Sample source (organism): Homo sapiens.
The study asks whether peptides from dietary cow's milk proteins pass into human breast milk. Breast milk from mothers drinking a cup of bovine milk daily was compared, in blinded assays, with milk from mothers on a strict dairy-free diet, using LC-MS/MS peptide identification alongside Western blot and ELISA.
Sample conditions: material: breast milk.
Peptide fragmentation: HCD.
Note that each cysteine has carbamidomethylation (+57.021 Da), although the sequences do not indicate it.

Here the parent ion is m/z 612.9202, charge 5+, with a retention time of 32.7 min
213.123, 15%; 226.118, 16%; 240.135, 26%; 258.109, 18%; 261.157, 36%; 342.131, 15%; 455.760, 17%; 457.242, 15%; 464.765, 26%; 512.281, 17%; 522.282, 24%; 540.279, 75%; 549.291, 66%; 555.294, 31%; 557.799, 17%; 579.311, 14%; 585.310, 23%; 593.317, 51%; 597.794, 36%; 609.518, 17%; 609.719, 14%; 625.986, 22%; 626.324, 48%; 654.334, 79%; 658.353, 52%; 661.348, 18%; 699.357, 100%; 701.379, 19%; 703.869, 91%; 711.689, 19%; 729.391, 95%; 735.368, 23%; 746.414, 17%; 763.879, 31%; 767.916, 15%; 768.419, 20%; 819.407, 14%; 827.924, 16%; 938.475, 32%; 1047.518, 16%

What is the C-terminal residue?
K = lysine.

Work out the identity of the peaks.
261.157 [y2 +NK], 540.279 [y9^2], 597.794 [y10^2 +D], 654.334 [y11^2 +L], 703.869 [y12^2 +V], 767.916 [y13^2 +K], 512.281 [y13^3], 555.294 [y14^3 +E], 938.475 [y16^2 +PD], 625.986 [y16^3], 711.689 [y19^3 +DAA], 735.368 [y20^3 +A], 658.353 [b6], 729.391 [b7 +A], 464.765 [b9^2 +KA], 522.282 [b10^2 +D], 557.799 [b11^2 +A], 593.317 [b12^2 +A], 699.357 [b14^2 +PD], 763.879 [b15^2 +E], 827.924 [b16^2 +K], 585.310 [b17^3 +V], 661.348 [b19^3 +LD], 455.760 [b9-18^2], 819.407 [b16-17^2], 609.518 [precursor-17^5], 240.135 [AAP internal], 258.109 [ADA internal], 342.131 [PDE internal], 609.719 [precursor-17^5 13C], 626.324 [y16^3 13C], 768.419 [y13^2 13C]

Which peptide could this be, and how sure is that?
SRDVSLAKADAAPDEKVLDSGFREIENK
P(correct): 0.99
Lower-ranked matches: nothing close